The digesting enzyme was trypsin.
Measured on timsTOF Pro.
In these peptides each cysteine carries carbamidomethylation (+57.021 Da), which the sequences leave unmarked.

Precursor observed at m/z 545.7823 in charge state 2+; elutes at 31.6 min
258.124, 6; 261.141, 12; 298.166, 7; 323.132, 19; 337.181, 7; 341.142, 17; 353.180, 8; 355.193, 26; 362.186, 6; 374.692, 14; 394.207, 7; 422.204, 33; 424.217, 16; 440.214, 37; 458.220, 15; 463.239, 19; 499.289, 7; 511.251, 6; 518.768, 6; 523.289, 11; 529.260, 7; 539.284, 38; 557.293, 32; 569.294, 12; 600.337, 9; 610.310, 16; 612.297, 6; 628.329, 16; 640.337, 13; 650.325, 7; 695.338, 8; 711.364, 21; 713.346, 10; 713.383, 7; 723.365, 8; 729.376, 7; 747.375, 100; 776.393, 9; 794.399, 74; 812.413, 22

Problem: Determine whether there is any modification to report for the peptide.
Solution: The answer is no.

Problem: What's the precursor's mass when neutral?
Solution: 1089.550 Da, i.e. (m/z − 1.00728) × 2.

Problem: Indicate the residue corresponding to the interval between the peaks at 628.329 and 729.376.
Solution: Observed 101.047, residue mass 101.048, matched to threonine (T).

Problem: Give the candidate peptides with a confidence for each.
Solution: EAASVVATTLE (0.99)

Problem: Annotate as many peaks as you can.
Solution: y2 at 261.141; b4-H2O at 341.142; y3 at 362.186; b5-H2O at 440.214; b5 at 458.220; y4 at 463.239; b6-H2O at 539.284; b6 at 557.293; a7 at 600.337; b7-H2O at 610.310; b7 at 628.329; b8-H2O at 711.364; b8 at 729.376; b9-H2O at 812.413

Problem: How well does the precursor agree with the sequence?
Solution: Compared with the calculated m/z (545.7850), the error amounts to -4.9 ppm.